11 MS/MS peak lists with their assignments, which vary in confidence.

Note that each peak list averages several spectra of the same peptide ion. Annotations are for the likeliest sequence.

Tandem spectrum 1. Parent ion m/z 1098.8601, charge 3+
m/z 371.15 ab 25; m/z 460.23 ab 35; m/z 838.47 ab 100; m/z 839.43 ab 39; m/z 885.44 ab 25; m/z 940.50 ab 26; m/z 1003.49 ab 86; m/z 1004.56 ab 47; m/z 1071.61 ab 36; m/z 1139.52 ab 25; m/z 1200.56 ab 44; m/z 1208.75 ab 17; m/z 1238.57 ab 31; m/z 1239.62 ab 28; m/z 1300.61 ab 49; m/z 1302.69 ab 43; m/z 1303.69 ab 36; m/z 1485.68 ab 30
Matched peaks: 460.23 = y4, 885.44 = b8, 1003.49 = y9, 1004.56 = y9+i, 1071.61 = b10, 1200.56 = b11, 1300.61 = y24-H2O^2, 1302.69 = y12, 1303.69 = y12+i, 1485.68 = b13
Candidate sequences:
  ISLSEFHAADEVWTTGTM[Oxidation]GEITPVVM[Oxidation]IDGR - 55%

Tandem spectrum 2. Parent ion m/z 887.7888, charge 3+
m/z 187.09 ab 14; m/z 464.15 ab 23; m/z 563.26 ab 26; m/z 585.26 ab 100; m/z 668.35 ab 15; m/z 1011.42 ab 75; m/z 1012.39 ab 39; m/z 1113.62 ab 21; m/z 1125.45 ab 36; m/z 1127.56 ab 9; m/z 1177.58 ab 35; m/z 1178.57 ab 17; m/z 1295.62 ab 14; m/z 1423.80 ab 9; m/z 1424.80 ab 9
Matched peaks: 464.15 = b9^2, 563.26 = y10^2, 585.26 = y5, 1011.42 = y9, 1012.39 = y9+i, 1125.45 = y10, 1295.62 = y12, 1423.80 = b14, 1424.80 = b14+i
Candidate sequences:
  GDWIKPGATIIDVGINPVDDPESPR - 90%
Share of listed intensity explained: 75%; Bond coverage: 6 of 24

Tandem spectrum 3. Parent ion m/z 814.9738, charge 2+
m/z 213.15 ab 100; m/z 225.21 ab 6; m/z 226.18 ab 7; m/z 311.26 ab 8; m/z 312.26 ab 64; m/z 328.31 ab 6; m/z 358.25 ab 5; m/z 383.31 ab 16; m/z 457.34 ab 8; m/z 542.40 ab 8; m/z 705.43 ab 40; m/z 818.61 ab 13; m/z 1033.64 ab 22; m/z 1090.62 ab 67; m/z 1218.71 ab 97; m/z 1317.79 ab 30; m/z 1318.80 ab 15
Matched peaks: 213.15 = b2, 312.26 = b3, 383.31 = a4, 705.43 = y7, 818.61 = y8, 1033.64 = y11, 1090.62 = y12, 1218.71 = y14, 1317.79 = y15, 1318.80 = y15+i
Candidate sequences:
  IVVVGAGSAGIGVLSMAK - 90%
Share of listed intensity explained: 90%; Bond coverage: 7 of 17

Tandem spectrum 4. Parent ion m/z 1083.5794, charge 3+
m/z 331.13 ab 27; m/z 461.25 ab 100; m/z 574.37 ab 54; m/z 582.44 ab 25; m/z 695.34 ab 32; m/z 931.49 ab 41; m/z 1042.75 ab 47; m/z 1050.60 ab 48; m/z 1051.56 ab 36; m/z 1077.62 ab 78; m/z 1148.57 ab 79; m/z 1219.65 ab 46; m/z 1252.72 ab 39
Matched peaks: 461.25 = y4, 574.37 = y5, 695.34 = b6, 1077.62 = y9, 1148.57 = y10, 1219.65 = y11
Candidate sequences:
  KLQ[Deamidated]PQVVVTGMAQFEAITSAAFENLLNVTK - 25%
  KLQPQ[Deamidated]VVVTGMAQFEAITSAAFENLLNVTK - 25%
  KLQPQVVVTGMAQ[Deamidated]FEAITSAAFENLLNVTK - 5%
The doubt is over which residue is modified.

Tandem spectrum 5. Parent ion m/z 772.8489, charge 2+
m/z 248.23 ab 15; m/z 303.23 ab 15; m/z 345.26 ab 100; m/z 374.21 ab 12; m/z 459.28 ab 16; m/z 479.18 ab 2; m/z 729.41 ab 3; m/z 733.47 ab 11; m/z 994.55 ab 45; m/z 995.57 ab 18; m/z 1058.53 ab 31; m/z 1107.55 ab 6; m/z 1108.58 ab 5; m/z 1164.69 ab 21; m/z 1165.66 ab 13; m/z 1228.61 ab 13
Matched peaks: 248.23 = y2, 345.26 = y3, 374.21 = b4, 459.28 = a5, 1058.53 = y9, 1228.61 = y11
Candidate sequences:
  GVC[Carbamidomethyl]GINM[Oxidation]M[Oxidation]ASFPTK - 90%
Share of listed intensity explained: 58%; Bond coverage: 5 of 13

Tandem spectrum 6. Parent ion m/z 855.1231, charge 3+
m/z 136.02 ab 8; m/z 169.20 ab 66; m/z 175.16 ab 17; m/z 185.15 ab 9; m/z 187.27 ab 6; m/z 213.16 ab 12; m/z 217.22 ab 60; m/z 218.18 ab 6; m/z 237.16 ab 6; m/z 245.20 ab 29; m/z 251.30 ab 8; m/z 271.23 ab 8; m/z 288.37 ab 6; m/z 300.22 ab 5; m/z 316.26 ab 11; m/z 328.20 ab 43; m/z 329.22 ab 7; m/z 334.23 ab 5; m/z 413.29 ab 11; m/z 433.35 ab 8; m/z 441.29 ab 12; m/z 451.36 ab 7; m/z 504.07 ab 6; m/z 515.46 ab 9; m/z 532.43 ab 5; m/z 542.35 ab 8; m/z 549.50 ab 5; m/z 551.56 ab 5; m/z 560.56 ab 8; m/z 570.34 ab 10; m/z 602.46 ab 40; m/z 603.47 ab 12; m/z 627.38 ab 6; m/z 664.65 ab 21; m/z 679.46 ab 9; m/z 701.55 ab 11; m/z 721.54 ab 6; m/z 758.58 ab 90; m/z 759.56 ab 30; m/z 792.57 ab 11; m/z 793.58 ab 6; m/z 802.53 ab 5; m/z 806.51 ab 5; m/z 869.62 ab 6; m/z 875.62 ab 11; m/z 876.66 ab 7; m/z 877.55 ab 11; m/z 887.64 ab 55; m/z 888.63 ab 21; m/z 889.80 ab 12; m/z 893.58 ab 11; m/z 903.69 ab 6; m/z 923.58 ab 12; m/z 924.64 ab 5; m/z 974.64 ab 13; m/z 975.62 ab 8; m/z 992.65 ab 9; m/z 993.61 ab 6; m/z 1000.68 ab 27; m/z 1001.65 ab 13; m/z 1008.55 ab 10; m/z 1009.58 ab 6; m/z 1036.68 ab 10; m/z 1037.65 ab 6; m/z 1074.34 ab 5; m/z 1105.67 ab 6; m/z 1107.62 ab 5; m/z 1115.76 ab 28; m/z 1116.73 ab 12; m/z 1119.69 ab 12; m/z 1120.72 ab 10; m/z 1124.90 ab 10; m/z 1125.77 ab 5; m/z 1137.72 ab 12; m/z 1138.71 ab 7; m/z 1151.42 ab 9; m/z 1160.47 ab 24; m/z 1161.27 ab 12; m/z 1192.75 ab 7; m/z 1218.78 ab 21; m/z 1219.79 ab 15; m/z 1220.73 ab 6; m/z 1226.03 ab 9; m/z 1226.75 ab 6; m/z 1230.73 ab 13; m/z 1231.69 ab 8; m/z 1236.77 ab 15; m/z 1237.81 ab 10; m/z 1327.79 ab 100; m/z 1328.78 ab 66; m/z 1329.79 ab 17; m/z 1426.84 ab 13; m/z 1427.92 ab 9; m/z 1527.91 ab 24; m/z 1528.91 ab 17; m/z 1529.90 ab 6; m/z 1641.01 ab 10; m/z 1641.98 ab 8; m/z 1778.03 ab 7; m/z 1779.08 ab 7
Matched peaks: 175.16 = y1, 217.22 = a2, 245.20 = b2, 271.23 = y2-NH3, 316.26 = b3, 515.46 = y4, 570.34 = b6-H2O, 602.46 = y5, 603.47 = y5+i, 664.65 = y12^2, 701.55 = y6, 758.58 = y7, 759.56 = y7+i, 869.62 = y8-H2O, 887.64 = y8, 888.63 = y8+i, 903.69 = b17^2, 923.58 = b9, 924.64 = b9+i, 1000.68 = y9, 1001.65 = y9+i, 1036.68 = b10, 1037.65 = b10+i, 1074.34 = y20^2, 1115.76 = y10, 1116.73 = y10+i, 1119.69 = b11-H2O, 1124.90 = y21^2, 1137.72 = b11, 1151.42 = y22-H2O^2, 1160.47 = y22^2, 1218.78 = b12-H2O, 1219.79 = b12-H2O+i, 1226.03 = y23^2, 1230.73 = y11, 1231.69 = y11+i, 1236.77 = b12, 1237.81 = b12+i, 1327.79 = y12, 1328.78 = y12+i, 1426.84 = y13, 1427.92 = y13+i, 1527.91 = y14, 1528.91 = y14+i, 1641.01 = y15, 1641.98 = y15+i, 1778.03 = y16, 1779.08 = y16+i
Candidate sequences:
  IMATNGVVHLTVPDDLEGVSNILR - 99%
Share of listed intensity explained: 66%; Bond coverage: 18 of 23

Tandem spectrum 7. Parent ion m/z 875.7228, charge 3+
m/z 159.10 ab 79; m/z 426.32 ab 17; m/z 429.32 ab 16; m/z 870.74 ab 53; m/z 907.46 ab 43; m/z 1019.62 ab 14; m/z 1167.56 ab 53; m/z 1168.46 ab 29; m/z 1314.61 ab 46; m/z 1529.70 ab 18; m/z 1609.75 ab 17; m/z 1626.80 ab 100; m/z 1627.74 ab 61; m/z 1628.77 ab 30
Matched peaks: 159.10 = imm. W, 429.32 = y3-H2O, 870.74 = y13^2, 907.46 = y6, 1019.62 = y16^2 or y7-NH3, 1167.56 = y8, 1168.46 = y8+i, 1314.61 = y9, 1529.70 = y11, 1609.75 = y12-NH3, 1626.80 = y12, 1627.74 = y12+i
Candidate sequences:
  GVEWDAVELPSQFMENWC[Carbamidomethyl]YHK - 90%
Share of listed intensity explained: 92%; Bond coverage: 6 of 20

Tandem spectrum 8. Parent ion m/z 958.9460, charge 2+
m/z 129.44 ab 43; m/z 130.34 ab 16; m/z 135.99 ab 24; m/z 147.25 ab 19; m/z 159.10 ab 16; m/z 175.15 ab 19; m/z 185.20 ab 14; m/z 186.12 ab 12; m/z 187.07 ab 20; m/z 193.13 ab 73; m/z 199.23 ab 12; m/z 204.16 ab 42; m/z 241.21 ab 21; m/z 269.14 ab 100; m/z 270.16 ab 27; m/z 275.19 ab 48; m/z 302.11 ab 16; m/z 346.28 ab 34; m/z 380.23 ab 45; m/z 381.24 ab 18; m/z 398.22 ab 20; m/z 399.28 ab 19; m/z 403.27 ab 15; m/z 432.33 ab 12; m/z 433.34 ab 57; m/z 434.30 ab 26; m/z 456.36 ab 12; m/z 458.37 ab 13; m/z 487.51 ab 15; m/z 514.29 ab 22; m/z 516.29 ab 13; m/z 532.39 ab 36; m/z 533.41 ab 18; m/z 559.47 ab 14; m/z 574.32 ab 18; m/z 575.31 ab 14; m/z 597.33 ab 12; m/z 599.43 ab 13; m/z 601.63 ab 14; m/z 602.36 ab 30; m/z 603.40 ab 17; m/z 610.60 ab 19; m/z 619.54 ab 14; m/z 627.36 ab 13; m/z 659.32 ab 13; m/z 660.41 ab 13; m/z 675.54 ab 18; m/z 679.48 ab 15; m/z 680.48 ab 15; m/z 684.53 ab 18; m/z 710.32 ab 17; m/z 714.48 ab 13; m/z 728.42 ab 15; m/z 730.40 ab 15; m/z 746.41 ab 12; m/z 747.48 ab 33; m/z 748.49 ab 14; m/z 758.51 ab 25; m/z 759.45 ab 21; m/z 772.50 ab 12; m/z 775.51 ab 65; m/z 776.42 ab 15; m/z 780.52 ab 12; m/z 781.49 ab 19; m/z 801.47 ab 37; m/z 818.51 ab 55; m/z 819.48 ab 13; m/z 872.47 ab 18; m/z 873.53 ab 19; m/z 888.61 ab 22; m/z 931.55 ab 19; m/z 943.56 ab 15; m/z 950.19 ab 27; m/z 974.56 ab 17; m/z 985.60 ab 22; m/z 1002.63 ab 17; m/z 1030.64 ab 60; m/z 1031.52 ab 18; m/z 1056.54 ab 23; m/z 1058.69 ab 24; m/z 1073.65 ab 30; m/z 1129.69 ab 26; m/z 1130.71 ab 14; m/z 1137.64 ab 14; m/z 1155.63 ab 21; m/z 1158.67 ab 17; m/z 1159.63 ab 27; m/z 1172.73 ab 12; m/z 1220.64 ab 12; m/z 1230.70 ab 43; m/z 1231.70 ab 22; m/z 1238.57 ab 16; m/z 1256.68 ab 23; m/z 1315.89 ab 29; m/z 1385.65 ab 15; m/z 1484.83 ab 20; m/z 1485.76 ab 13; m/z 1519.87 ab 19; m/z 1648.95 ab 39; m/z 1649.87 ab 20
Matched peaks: 147.25 = y1, 204.16 = y2, 241.21 = a2, 269.14 = b2, 275.19 = y3, 346.28 = y4, 380.23 = b3-H2O, 398.22 = b3, 433.34 = y5, 532.39 = y6, 574.32 = a5, 602.36 = b5, 659.32 = b6, 679.48 = y7, 730.40 = a7, 758.51 = b7, 780.52 = y8, 873.53 = b8, 943.56 = y9, 950.19 = precursor-H2O^2, 974.56 = b9, 1137.64 = b10, 1159.63 = y11, 1220.64 = b11-H2O, 1238.57 = b11, 1385.65 = b12, 1484.83 = b13, 1485.76 = b13+i, 1519.87 = y15, 1648.95 = y16, 1649.87 = y16+i
Candidate sequences:
  HMEGFGVN[Deamidated]TYTFVSAAGK - 99%
Share of listed intensity explained: 36%; Bond coverage: 15 of 17; Protein's organism: Zea mays

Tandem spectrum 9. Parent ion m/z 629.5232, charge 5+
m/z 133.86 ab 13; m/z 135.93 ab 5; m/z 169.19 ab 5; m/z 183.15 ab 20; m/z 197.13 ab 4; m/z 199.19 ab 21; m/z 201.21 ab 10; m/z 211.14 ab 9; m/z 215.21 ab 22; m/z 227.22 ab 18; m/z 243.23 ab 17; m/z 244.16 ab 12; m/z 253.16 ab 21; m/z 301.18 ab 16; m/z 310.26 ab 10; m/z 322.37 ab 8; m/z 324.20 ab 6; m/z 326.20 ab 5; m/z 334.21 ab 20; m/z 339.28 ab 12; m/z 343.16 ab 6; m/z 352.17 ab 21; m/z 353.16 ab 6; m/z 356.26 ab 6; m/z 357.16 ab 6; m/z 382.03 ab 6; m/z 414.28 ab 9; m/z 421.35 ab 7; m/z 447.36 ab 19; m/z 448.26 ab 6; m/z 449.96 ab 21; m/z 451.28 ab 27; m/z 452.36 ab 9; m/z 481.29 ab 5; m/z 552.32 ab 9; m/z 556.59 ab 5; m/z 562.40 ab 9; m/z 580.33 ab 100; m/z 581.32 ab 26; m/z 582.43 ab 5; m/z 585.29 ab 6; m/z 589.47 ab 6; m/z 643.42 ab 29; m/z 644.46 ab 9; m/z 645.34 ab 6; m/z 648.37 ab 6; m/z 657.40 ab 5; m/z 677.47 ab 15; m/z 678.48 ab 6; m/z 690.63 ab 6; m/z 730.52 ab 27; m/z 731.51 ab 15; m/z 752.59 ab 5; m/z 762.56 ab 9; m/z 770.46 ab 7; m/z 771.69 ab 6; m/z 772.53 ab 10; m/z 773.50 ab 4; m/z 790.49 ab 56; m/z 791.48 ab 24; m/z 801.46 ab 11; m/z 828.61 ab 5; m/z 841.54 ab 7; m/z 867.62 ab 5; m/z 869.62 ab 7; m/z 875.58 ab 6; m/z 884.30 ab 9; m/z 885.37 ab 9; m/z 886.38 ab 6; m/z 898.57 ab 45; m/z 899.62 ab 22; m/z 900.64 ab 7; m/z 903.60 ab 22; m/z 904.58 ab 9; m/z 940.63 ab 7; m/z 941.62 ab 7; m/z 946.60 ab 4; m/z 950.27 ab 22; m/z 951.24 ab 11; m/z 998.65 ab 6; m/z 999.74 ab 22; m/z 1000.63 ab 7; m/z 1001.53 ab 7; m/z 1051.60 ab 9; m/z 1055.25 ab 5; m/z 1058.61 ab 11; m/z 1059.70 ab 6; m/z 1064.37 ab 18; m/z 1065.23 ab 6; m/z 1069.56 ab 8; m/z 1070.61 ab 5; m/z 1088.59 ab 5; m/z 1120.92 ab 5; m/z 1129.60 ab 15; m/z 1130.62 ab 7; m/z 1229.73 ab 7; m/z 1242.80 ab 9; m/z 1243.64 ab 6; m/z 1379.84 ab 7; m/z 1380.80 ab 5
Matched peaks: 253.16 = b2, 310.26 = y2, 322.37 = y5^2, 324.20 = a3, 334.21 = b3-H2O, 339.28 = b6^2, 352.17 = b3, 353.16 = b3+i, 447.36 = y3, 448.26 = y3+i, 449.96 = y8^2, 451.28 = b4, 552.32 = a5, 562.40 = b5-H2O, 580.33 = b5, 581.32 = b5+i, 643.42 = y5, 644.46 = y5+i, 677.47 = b6, 678.48 = b6+i, 730.52 = y6, 731.51 = y6+i, 790.49 = b7, 791.48 = b7+i, 801.46 = y7, 828.61 = y14^2, 875.58 = a8, 898.57 = y8, 899.62 = y8+i, 903.60 = b8, 904.58 = b8+i, 998.65 = b9-H2O, 1058.61 = y9, 1059.70 = y9+i, 1129.60 = y10, 1130.62 = y10+i, 1242.80 = y11, 1243.64 = y11+i, 1379.84 = y12, 1380.80 = y12+i
Candidate sequences:
  HDVVEPILLEVDQ[Deamidated]IYHLAC[Carbamidomethyl]PASPVHYK - 99%
Share of listed intensity explained: 57%; Bond coverage: 18 of 26

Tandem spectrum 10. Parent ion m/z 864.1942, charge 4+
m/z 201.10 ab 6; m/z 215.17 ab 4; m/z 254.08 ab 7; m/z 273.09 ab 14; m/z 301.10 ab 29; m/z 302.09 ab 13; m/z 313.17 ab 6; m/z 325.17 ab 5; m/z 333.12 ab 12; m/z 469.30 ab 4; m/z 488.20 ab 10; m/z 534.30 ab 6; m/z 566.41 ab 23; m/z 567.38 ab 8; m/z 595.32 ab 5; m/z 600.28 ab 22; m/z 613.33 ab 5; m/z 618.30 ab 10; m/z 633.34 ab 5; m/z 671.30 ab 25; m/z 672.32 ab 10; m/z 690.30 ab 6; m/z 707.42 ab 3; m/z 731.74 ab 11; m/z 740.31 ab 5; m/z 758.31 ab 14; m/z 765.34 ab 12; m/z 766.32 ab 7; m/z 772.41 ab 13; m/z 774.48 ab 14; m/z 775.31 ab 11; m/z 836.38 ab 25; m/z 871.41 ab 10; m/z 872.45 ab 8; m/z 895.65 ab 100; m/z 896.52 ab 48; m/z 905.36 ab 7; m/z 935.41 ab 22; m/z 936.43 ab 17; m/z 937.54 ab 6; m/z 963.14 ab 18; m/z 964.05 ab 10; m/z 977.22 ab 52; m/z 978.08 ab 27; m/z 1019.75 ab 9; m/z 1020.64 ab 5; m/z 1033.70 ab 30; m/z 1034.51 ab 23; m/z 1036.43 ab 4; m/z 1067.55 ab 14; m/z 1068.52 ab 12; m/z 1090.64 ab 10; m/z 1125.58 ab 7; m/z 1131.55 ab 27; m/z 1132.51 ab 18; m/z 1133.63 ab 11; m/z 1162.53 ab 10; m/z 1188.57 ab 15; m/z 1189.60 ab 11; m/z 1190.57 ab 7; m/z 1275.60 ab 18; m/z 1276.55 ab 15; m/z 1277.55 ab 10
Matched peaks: 273.09 = a2, 301.10 = b2, 333.12 = y3, 469.30 = b4-H2O, 600.28 = b5, 618.30 = y5, 671.30 = b6, 672.32 = b6+i, 731.74 = b13^2, 740.31 = b7-H2O, 758.31 = b7, 765.34 = y6, 766.32 = y6+i, 836.38 = y7, 895.65 = b16^2, 935.41 = y8, 977.22 = b17^2, 1033.70 = b18^2, 1034.51 = y9, 1131.55 = y10, 1132.51 = y10+i, 1162.53 = y21^2 or b21^2, 1188.57 = y11, 1189.60 = y11+i, 1275.60 = y12, 1276.55 = y12+i
Candidate sequences:
  HYADLASKPFFQGLVDYIISGPVVAM[Oxidation]VWEGK - 95%
Share of listed intensity explained: 58%; Bond coverage: 17 of 30; Protein's organism: Zea mays

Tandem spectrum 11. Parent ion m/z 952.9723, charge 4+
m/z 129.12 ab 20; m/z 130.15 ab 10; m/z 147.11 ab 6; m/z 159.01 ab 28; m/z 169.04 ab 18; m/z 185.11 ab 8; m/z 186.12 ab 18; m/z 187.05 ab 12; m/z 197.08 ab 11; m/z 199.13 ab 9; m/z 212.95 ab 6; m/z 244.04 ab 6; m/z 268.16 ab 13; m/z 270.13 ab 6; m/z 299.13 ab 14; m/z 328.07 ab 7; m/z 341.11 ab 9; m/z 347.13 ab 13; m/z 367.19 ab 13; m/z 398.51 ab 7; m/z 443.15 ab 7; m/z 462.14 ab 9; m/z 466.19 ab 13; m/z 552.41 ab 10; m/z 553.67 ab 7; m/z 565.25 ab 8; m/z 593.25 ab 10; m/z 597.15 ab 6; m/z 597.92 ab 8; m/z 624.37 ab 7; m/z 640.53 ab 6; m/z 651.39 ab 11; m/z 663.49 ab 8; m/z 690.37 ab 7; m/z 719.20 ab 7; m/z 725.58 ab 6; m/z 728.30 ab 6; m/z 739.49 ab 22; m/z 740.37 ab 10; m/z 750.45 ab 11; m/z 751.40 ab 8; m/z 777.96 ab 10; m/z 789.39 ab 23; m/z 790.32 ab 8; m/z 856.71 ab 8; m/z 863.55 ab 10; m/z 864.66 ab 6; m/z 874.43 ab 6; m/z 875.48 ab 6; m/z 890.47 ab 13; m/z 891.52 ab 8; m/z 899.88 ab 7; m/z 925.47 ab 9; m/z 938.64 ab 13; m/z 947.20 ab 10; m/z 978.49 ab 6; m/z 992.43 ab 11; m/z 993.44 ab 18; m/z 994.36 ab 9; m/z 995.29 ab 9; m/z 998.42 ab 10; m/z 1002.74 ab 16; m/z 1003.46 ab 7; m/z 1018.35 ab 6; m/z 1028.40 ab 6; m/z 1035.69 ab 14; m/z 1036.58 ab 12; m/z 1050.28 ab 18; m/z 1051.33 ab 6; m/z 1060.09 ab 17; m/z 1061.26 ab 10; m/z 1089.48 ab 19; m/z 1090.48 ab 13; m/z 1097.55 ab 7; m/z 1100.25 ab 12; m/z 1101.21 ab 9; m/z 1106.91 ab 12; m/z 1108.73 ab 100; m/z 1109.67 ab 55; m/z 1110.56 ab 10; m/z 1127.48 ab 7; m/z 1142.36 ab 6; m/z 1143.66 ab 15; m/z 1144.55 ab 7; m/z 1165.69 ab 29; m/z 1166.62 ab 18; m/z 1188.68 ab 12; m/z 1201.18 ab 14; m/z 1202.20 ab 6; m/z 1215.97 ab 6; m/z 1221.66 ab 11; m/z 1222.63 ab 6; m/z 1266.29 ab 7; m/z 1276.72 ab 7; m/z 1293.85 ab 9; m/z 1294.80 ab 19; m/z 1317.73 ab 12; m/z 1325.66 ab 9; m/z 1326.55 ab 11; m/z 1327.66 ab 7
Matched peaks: 129.12 = y1-H2O, 147.11 = y1, 159.01 = imm. W, 169.04 = b2-NH3, 186.12 = b2, 347.13 = y3, 462.14 = y4, 552.41 = b6, 593.25 = y5, 651.39 = b7, 663.49 = y12^2, 750.45 = b8, 777.96 = y20^3, 789.39 = y7, 790.32 = y7+i, 863.55 = b9, 864.66 = b9+i, 890.47 = y8, 891.52 = y8+i, 938.64 = y16^2 or y25-H2O^3, 978.49 = b10, 1002.74 = y17^2, 1035.69 = b11, 1060.09 = y18^2, 1089.48 = y10, 1090.48 = y10+i, 1108.73 = y19^2, 1188.68 = y11, 1221.66 = b12, 1222.63 = b12+i, 1266.29 = y22^2, 1294.80 = y23^2, 1325.66 = y12
Candidate sequences:
  GKPVAVVVLDGWGEAN[Deamidated]PDQYNC[Carbamidomethyl]IHVAQTPVMDSLK - 70%
  GKPVAVVVLDGWGEANPDQ[Deamidated]YNC[Carbamidomethyl]IHVAQTPVMDSLK - 20%
  GKPVAVVVLDGWGEANPDQYN[Deamidated]C[Carbamidomethyl]IHVAQTPVMDSLK - 5%
The doubt is over which residue is modified.

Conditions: The sample was taken from Zea mays. The experiment used HCD for fragmentation. Low-resolution MS/MS; allow 0.5 m/z on fragment masses.